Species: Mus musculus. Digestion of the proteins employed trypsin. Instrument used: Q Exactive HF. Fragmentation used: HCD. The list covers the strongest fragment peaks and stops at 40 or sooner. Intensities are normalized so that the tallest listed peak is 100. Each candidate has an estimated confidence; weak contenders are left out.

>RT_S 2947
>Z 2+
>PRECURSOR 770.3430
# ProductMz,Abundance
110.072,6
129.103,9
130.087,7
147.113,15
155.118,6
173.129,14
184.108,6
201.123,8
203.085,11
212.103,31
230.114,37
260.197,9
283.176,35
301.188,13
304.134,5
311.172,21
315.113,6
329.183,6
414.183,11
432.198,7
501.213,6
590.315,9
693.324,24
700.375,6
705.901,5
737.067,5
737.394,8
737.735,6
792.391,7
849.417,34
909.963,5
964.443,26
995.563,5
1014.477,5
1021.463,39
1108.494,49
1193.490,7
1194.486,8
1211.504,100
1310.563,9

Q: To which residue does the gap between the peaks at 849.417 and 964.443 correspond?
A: That is a gap of 115.026, so it matches asparagine (N) with deamidation (residue mass 115.027).

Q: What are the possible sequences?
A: AGTVCSGN[Deamidated]GVCSNELK
Probability correct: 0.99

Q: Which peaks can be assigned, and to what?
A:
- 129.103: y1-H2O
- 130.087: y1-NH3
- 147.113: y1
- 173.129: internal TV-CO
- 201.123: internal TV
- 203.085: internal VC
- 212.103: b3-H2O
- 230.114: b3
- 260.197: y2
- 301.188: a4
- 304.134: internal TVC
- 311.172: b4-H2O
- 329.183: b4
- 414.183: b5-H2O
- 501.213: b6-H2O
- 590.315: y5
- 693.324: y6
- 792.391: y7
- 849.417: y8
- 964.443: y9
- 1021.463: y10
- 1108.494: y11
- 1193.490: y12-H2O
- 1194.486: y12-NH3
- 1211.504: y12
- 1310.563: y13

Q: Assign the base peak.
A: m/z 1211.504, ion y12, the last 12 residues (CSGNGVCSNELK), charge 1+.